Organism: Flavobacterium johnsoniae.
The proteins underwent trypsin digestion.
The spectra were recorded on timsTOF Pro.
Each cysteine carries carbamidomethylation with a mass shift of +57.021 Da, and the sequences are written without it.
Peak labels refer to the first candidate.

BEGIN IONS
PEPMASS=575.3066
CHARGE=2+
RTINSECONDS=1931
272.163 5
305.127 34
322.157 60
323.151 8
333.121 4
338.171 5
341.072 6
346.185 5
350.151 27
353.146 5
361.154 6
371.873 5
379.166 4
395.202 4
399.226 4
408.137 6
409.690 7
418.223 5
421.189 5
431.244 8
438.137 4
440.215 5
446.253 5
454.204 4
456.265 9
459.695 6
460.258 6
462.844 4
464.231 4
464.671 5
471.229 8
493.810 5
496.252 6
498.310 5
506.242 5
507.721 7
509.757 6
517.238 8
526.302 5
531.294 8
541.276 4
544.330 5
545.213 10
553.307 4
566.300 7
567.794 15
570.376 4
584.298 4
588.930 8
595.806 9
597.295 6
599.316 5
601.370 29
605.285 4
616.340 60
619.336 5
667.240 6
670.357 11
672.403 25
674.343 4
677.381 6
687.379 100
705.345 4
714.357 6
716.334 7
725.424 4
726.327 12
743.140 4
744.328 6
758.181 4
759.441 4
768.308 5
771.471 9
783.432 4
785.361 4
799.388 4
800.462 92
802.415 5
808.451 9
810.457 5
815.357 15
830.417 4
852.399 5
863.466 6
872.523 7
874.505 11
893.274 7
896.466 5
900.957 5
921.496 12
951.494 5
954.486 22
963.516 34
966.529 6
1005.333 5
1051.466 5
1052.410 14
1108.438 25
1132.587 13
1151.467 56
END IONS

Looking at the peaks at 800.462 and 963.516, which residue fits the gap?
The gap is 163.054, which matches tyrosine (Y), residue mass 163.063.

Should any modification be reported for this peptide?
The answer is no.

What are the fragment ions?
[(460.258, "y4"), (616.340, "y6"), (687.379, "y7"), (800.462, "y8"), (963.516, "y9"), (350.151, "b2"), (599.316, "y6-NH3"), (670.357, "y7-NH3"), (783.432, "y8-NH3"), (322.157, "a2"), (566.300, "parent-H2O++")]

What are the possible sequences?
WYIAGVNAQK (99%)